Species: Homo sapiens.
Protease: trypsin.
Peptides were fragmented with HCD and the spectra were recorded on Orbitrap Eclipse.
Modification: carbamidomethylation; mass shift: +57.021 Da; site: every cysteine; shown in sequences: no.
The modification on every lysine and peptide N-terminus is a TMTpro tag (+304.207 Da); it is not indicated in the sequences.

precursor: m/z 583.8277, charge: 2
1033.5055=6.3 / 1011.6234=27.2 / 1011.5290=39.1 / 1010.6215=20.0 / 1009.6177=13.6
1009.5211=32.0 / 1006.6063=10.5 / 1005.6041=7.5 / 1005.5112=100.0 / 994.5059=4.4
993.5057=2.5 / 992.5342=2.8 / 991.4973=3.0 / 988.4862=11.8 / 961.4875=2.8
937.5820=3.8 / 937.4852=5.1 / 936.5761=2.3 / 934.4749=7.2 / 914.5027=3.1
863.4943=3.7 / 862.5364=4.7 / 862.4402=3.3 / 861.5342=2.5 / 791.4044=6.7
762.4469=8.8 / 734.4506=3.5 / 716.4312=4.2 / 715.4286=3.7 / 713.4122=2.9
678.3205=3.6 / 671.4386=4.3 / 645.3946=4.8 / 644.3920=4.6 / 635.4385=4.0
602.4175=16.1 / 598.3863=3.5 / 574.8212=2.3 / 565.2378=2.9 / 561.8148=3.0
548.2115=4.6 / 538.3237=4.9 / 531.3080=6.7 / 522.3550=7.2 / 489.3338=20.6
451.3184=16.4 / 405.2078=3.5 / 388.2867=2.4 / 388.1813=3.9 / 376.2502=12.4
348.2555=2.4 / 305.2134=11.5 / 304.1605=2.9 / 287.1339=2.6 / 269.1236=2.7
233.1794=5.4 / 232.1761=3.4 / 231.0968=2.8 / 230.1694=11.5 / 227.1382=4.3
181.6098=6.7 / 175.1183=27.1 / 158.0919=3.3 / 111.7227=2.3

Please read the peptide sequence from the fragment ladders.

Since the precursor at m/z 583.8277 has charge 2+, its neutral mass is 1165.641 Da.

From a start of water plus a proton (19.018), the y ions read from the C-terminal end:
y1 175.1183: +156.1005 = R
y2 304.1605: +129.0422 = E
y3 405.2078: +101.0473 = T
y4 565.2378: +160.0300 = C(+57.02)
y5 678.3205: +113.0827 = L/I
y6 791.4044: +113.0839 = L/I
From the last y ion up to MH+: 375.24 = A with the terminal +304.21

With a proton (1.007) as the starting point, the b ladder from the N-terminus reads:
b1 376.2502: +375.2429 = A with the terminal +304.21
b2 489.3338: +113.0836 = L/I
b3 602.4175: +113.0837 = L/I
b4 762.4469: +160.0294 = C(+57.02)
b5 863.4943: +101.0474 = T
b6 992.5342: +129.0399 = E
From the final b ion to the whole peptide (MH+ minus water): 156.10 = R

We match the spectrum to ALLCTER, calculated mass 1165.645 Da. The mass differences alone cannot distinguish L from I.

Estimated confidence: almost certain
Peak identities: 175.1183 = y1+ | 489.3338 = b2+ | 602.4175 = b3+ | 376.2502 = b1+ | 305.2134 = tag ion | 762.4469 = b4+ | 791.4044 = y6+ | 548.2115 = y4-NH3+ | 388.1813 = y3-NH3+ | 863.4943 = b5+ | 678.3205 = y5+ | 734.4506 = a4+ | 405.2078 = y3+ | 158.0919 = y1-NH3+ | 304.1605 = y2+ | 565.2378 = y4+ | 992.5342 = b6+ | 287.1339 = y2-NH3+ | 348.2555 = a1+ | 574.8212 = precursor-H2O++